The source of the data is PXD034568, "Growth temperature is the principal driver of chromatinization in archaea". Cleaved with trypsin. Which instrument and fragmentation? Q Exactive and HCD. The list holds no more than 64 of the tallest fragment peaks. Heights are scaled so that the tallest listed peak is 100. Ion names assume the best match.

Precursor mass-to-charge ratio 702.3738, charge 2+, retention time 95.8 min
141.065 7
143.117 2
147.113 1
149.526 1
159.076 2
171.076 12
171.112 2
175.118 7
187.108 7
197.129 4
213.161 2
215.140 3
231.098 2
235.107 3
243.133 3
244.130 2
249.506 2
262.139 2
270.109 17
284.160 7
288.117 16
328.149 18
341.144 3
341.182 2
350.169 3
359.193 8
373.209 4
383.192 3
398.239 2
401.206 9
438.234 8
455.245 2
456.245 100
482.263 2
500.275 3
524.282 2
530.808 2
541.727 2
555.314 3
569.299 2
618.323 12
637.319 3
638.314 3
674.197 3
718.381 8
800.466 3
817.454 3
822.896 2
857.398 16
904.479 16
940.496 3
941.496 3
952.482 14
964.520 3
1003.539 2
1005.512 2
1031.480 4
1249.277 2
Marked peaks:
y4	456.245
b3-18	270.109
y8	904.479
b3	288.117
b4	401.206
y6	718.381
y3	359.193
y4-18	438.234
VS internal	187.108
b2-18	141.065
a4	373.209
VP internal	197.129
y7	817.454
y5	555.314
SVY internal	350.169
b4-18	383.192
b5	500.275
EL-28 internal	215.140
EL internal	243.133
b5-18	482.263
y2	262.139
y9	1003.539
y2-18	244.130
b2	159.076
b6-18	569.299
y3-18	341.182
TE internal	231.098
LV internal	213.161
y1	147.113
Best match: GTELVSVYVPPDK, probability 0.99
Modified residues: none | Precursor mass error: -1.0 ppm | Explained intensity: 64% | Precursor neutral mass: 1402.733 Da | Residues whose order the peaks leave open: G1-T2